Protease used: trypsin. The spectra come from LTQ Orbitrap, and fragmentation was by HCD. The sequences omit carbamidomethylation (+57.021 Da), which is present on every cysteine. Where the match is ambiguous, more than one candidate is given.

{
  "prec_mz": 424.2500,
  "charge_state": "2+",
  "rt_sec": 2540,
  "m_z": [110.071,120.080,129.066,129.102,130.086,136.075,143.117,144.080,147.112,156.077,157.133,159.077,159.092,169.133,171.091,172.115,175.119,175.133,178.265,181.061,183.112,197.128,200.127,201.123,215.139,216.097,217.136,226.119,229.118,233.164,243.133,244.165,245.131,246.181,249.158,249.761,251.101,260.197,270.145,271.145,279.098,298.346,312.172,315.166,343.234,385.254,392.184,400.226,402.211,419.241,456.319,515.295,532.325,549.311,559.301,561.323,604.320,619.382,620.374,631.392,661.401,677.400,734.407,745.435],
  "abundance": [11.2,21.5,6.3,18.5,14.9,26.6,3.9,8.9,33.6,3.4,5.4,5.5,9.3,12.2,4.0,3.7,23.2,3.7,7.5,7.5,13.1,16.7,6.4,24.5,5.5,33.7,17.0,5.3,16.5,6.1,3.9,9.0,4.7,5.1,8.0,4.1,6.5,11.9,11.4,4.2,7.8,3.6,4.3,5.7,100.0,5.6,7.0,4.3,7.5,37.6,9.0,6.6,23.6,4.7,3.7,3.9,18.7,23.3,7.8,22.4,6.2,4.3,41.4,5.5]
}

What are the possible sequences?
LDYLPVK (secure, 99%)

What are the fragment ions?
m/z 147.112: y1
m/z 246.181: y2
m/z 343.234: y3
m/z 456.319: y4
m/z 619.382: y5
m/z 734.407: y6
m/z 229.118: b2
m/z 392.184: b3
m/z 129.102: y1-H2O
m/z 130.086: y1-NH3
m/z 201.123: a2
m/z 136.075: imm Y

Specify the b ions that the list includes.
b2 and b3.

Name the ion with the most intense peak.
For m/z 343.234, the assignment is y3: the last 3 residues (PVK), charge 1+.

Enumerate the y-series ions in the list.
y1, y2, y3, y4, y5 and y6.